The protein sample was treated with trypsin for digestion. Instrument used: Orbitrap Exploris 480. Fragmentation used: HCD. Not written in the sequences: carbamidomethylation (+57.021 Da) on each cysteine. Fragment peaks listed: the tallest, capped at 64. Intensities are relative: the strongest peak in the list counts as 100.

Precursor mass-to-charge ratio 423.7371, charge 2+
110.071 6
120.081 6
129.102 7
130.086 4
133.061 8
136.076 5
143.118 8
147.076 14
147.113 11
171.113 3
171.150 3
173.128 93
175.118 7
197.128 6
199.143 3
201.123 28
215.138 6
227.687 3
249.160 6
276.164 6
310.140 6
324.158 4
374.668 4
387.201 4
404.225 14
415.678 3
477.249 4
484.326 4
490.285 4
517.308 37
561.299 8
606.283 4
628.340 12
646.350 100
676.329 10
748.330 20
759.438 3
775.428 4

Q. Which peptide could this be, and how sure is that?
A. SLELQTR (99%)

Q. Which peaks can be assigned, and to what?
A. 173.128 a2; 175.118 y1; 201.123 b2; 276.164 y2; 387.201 y3-NH3; 404.225 y3; 517.308 y4; 628.340 y5-H2O; 646.350 y5; 759.438 y6

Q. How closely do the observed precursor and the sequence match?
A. -1.2 ppm, based on a calculated m/z of 423.7376.

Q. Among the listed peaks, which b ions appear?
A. b2.

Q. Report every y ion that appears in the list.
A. y1, y2, y3, y4, y5 and y6.